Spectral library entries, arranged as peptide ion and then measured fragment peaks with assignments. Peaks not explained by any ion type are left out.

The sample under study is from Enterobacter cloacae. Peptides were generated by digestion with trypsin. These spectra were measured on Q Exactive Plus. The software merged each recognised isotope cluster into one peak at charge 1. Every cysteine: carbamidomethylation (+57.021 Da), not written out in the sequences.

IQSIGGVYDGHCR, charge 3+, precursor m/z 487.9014
101.072 3 imm(Q)
110.072 9 imm(H)
136.076 23 imm(Y)
173.129 51 int. SI-CO
175.119 15 y1
201.124 11 int. SI
214.119 5 int. GGV
216.098 5 int. QS
225.123 10 b2-NH3
242.150 16 b2
311.172 7 b3-H2O
315.167 6 int. SIGG
329.182 5 b3
335.150 9 y2
472.206 6 y3
529.230 49 y4
644.255 32 y5
665.804 3 y12-H2O^2
807.321 74 y6
906.389 11 y7
963.412 18 y8
1020.433 100 y9
1133.517 8 y10
1202.539 5 y11-H2O
1220.557 6 y11
1331.585 10 y12-NH3
Confidence: 99%

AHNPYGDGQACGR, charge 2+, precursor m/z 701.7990
101.072 2 imm(Q)
110.072 5 imm(H)
175.119 6 y1
181.109 7 a2
209.104 77 b2
252.110 4 int. HN
305.137 10 b3-H2O
306.121 2 b3-NH3
323.147 34 b3
540.731 4 y10^2
640.287 5 b6
648.289 16 y6
666.276 6 y12^2
693.284 3 parent-NH3^2
820.332 10 y8
983.397 5 y9
1080.454 100 y10
1194.501 43 y11
Confidence: 99%

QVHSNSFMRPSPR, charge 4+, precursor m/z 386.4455
110.072 50 imm(H)
120.081 53 imm(F)
158.092 7 y1-NH3
175.120 40 y1
255.146 7 y2-NH3
272.172 71 y2
306.684 6 y5^2
348.166 16 b3-NH3
456.258 28 y4
743.399 100 y6
890.471 45 y7
1161.563 6 y10-NH3
1178.578 50 y10
1315.643 12 y11
Confidence: 99%

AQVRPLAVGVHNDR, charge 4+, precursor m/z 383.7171
110.072 30 imm(H)
112.088 3 imm(R-NH3)
175.120 25 y1
183.077 10 b2-NH3
183.150 6 int. PL-CO
200.104 9 b2
211.145 3 int. PL
256.178 3 int. VR
290.147 3 y2
404.190 27 y3
487.302 10 b10-H2O^2
541.250 100 y4
556.320 6 b11-NH3^2
640.319 13 y5
648.383 14 b6-NH3
665.413 10 b6
697.339 53 y6
796.409 15 y7
867.446 8 y8
1233.685 6 y11
1332.754 41 y12
1442.800 5 y13-H2O
1443.789 25 y13-NH3
1460.811 9 y13
Confidence: 99%

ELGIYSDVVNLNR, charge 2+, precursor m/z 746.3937
136.076 19 imm(Y)
143.118 17 int. LG-CO
171.113 3 int. LG
175.120 12 y1
200.140 3 int. NL-CO
215.140 20 a2
225.124 18 b2-H2O
228.135 2 int. NL
243.134 9 b2
282.145 7 b3-H2O
289.162 4 y2
300.156 27 b3
366.133 3 int. YSD
385.247 9 a4
395.231 7 b4-H2O
402.247 3 y3
413.241 3 b4
499.262 2 y4-NH3
516.290 13 y4
615.360 16 y5
714.430 19 y6
829.457 20 y7
916.488 56 y8
1061.541 2 y9-H2O
1062.528 4 y9-NH3
1079.551 100 y9
1192.636 6 y10
1249.656 28 y11
Confidence: 99%

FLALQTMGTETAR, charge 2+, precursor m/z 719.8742
101.071 7 imm(Q)
104.053 4 imm(M)
120.081 48 imm(F)
157.134 11 int. LA-CO
175.119 19 y1
185.129 12 int. LA
233.165 58 a2
242.150 7 int. LQ
246.157 3 y2
261.160 74 b2
313.188 6 int. ALQ
332.197 69 b3
347.205 8 y3
417.287 4 a4
445.284 6 b4
476.250 5 y4
577.293 7 y5
634.317 45 y6
765.355 40 y7
848.397 5 y8-H2O
866.404 88 y8
976.452 23 y9-H2O
977.441 20 y9-NH3
994.462 100 y9
1090.532 3 y10-NH3
1107.547 41 y10
1160.566 3 y11-H2O
1161.549 6 y11-NH3
1178.585 58 y11
Confidence: 99%